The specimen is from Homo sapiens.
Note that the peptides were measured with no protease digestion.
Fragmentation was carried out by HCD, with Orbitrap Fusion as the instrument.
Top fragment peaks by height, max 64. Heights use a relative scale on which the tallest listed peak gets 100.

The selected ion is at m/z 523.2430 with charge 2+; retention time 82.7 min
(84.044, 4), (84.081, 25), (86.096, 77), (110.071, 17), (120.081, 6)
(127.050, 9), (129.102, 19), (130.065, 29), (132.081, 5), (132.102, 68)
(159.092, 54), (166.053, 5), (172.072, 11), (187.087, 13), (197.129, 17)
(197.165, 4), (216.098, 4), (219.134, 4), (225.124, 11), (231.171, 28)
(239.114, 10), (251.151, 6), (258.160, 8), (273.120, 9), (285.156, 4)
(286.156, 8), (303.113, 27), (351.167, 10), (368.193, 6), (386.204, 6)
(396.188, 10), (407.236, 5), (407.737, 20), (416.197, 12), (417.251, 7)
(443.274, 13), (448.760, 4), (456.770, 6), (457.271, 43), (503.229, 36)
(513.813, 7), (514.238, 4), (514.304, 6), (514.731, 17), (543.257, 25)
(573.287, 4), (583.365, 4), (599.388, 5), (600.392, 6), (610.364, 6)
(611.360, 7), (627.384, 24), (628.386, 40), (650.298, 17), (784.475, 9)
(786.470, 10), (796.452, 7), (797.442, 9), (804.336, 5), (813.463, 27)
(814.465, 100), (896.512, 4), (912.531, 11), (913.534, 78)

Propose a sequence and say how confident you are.
[-17.0265]-QLGNFSIHM[+15.9949]
Reliability: confident
Next best: none in contention

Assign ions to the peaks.
- 86.096: imm. L/I
- 503.229: y4
- 303.113: y2
- 543.257: b5
- 110.071: imm. H
- 650.298: y5
- 197.129: a2
- 514.731: parent-NH3^2
- 416.197: y3
- 225.124: b2
- 396.188: b4
- 239.114: y2-CH4SO
- 368.193: a4
- 120.081: imm. F
- 166.053: y1
- 804.336: y7-NH3
- 285.156: LGN internal
- 514.238: parent-H2O^2
- 84.044: a1
Further peaks fit a co-eluting peptide: KLTNGIWVL, charge 2, m/z 522.32; its peaks: y1 132.102, y2 231.171, y3 417.251, b6 627.384, b7 813.463, b8 912.531